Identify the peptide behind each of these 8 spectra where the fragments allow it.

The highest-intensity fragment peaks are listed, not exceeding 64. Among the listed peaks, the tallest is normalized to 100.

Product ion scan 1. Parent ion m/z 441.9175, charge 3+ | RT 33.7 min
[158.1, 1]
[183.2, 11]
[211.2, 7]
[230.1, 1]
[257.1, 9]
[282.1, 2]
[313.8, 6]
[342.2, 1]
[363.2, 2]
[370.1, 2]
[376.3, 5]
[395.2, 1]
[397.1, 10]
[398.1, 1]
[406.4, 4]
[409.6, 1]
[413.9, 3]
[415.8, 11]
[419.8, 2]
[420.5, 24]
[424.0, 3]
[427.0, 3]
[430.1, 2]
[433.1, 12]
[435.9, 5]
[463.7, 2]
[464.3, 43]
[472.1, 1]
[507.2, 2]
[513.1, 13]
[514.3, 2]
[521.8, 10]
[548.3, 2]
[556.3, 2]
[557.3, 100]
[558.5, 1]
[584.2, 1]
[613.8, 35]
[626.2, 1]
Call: not identified
Measured neutral mass: 1322.731 Da

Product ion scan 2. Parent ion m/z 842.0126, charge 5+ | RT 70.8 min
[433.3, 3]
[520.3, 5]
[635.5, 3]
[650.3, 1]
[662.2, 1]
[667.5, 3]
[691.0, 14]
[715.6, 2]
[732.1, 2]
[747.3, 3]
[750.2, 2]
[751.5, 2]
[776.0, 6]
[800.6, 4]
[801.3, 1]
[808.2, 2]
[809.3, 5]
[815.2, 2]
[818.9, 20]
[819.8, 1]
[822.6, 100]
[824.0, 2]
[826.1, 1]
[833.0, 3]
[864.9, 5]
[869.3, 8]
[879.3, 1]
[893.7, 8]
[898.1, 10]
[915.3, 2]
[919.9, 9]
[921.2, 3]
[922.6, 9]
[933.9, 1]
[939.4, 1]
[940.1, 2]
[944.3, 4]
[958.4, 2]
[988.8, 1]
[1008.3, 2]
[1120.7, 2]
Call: (tmt)-EEEDK(tmt)EDEEK(tmt)PK(tmt)IEDVGS(ph)DEEDDSGK(tmt) (prob. 90%)
Intensity explained: 45% | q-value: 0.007 | Measured neutral mass: 4205.027 Da | Order not shown by the fragments: E1-D7, E8-E21, G25-K26
Marked peaks: 433.3 y2 +GK(tmt), 520.3 y3 +S, 635.5 y4 +D, 750.2 y5 +D, 667.5 b7^2, 822.6 precursor-H3PO4^5

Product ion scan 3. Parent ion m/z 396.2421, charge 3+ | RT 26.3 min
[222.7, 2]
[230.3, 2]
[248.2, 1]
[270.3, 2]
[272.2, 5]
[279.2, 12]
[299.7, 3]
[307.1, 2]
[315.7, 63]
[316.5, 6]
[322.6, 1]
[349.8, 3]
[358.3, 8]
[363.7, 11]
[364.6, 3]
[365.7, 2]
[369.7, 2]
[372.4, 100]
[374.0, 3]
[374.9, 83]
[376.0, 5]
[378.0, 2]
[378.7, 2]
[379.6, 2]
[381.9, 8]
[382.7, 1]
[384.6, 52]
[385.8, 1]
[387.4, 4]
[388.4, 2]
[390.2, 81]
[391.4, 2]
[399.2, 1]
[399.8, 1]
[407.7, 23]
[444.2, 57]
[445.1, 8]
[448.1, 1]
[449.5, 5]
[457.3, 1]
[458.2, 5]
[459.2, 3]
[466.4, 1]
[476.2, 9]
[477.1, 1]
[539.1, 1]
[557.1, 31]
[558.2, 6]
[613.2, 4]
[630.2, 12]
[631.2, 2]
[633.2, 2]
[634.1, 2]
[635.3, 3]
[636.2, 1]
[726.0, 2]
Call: unknown
Measured neutral mass: 1185.704 Da

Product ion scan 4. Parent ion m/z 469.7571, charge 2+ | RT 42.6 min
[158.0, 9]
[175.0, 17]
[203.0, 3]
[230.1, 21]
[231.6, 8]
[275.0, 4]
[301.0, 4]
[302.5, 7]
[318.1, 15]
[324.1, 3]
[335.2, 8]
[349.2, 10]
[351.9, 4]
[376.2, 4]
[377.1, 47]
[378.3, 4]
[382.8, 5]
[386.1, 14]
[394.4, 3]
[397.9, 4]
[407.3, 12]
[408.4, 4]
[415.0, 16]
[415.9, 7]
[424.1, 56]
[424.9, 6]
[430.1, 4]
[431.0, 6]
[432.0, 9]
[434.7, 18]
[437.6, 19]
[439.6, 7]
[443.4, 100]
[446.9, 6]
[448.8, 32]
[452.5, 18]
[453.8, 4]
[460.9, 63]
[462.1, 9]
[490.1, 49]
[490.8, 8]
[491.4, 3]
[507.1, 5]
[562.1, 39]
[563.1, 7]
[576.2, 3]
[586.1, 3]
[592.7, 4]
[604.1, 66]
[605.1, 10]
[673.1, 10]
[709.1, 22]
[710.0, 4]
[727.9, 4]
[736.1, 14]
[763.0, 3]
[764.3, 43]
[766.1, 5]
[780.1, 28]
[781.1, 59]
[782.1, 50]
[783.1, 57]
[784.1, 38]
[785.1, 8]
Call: no confident match
Measured neutral mass: 937.500 Da

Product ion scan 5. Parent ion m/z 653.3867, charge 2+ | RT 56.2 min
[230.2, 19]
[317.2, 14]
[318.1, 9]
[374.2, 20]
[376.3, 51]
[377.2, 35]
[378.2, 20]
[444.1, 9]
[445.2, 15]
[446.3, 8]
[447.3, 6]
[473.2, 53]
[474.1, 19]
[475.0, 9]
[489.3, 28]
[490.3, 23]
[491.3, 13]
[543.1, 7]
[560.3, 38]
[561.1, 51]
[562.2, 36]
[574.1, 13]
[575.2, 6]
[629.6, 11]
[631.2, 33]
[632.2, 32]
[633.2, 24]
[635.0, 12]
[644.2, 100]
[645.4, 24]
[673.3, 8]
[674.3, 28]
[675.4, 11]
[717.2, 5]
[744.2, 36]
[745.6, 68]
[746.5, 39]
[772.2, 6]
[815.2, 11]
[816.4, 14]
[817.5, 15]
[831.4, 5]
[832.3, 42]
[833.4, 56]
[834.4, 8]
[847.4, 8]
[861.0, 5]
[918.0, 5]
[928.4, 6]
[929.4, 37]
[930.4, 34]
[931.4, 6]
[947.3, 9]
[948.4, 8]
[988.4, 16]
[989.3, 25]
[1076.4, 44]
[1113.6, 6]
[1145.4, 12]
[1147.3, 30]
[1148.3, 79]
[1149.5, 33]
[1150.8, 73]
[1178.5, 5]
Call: (tmt)-SRSANGGAK(tmt) (prob. 80%)
Measured neutral mass: 1304.759 Da
Marked peaks: 376.3 y1 +K(tmt), 561.1 y4 +GGA, 833.4 y7 +SAN, 989.3 y8 +R, 317.2 b1 +(tmt)-S, 473.2 b2 +R, 560.3 b3 +S, 631.2 b4 +A, 816.4 y7-NH3, 543.1 b3-NH3, 445.2 a2, 831.4 a7, 644.2 precursor-H2O^2, 474.1 b2 13C, 834.4 y7 13C

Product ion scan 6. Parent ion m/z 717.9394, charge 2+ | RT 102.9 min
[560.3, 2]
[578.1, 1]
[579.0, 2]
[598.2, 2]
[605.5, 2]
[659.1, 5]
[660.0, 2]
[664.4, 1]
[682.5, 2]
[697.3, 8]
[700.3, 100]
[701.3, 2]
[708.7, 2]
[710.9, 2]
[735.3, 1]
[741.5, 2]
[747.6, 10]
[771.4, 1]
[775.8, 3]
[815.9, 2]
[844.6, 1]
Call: (tmt)-ASWTSILAK(tmt) (prob. 40%)
Measured neutral mass: 1433.864 Da
Marked peaks: none made

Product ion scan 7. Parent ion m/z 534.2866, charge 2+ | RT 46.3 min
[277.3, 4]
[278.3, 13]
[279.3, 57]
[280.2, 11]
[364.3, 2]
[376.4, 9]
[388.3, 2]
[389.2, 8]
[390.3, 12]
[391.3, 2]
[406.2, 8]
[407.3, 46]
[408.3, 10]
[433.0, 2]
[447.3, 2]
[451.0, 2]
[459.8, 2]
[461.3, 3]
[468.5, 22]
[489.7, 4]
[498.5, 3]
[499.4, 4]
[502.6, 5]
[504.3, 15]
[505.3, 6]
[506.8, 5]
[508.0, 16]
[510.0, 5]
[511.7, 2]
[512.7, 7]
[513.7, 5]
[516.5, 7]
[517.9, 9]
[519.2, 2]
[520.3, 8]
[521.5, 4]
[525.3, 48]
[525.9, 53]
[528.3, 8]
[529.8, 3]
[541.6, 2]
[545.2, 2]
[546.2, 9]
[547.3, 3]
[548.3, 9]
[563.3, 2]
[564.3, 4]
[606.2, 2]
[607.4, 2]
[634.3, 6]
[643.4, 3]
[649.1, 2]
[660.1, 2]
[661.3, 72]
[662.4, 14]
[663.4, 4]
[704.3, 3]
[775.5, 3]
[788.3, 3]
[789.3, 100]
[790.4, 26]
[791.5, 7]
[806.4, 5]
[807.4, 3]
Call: unidentified
Measured neutral mass: 1066.559 Da

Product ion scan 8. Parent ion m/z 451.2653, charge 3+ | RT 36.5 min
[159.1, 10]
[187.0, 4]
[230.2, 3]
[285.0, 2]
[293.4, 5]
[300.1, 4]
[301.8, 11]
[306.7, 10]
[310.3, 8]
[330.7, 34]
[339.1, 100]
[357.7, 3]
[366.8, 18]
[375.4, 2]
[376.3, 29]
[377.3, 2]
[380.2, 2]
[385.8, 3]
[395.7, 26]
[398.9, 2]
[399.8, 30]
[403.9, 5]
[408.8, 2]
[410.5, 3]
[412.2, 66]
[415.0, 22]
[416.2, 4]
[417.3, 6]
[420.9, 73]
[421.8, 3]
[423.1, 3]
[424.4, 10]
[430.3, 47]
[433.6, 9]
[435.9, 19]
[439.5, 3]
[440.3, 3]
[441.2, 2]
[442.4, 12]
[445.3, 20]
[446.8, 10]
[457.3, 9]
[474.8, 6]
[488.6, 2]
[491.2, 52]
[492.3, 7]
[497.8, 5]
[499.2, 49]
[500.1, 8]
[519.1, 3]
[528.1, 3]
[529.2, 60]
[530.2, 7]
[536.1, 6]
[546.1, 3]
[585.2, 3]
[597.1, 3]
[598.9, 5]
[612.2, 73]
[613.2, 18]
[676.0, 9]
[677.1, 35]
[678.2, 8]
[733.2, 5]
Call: (tmt)-WIM(ox)GGVSK(tmt) (prob. 45%)
Measured neutral mass: 1350.774 Da
Marked peaks: 376.3 y1 +K(tmt), 310.3 y4^2 +GVS, 339.1 y5^2 +G, 412.2 y6^2 +M(ox), 529.2 b2 +(tmt)-WI, 395.7 b5^2 +M(ox)GG, 159.1 immonium W, 377.3 y1 13C, 530.2 b2 13C

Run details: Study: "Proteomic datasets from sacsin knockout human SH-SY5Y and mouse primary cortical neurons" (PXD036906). The sample was taken from Mus musculus. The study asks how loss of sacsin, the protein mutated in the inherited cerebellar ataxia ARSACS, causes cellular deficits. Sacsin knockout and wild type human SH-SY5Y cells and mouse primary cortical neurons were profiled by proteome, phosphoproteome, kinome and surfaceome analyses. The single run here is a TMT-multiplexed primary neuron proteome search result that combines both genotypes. The digestion used trypsin. For these spectra the fragmentation method was CID. Fragment m/z values are accurate only to about 0.5.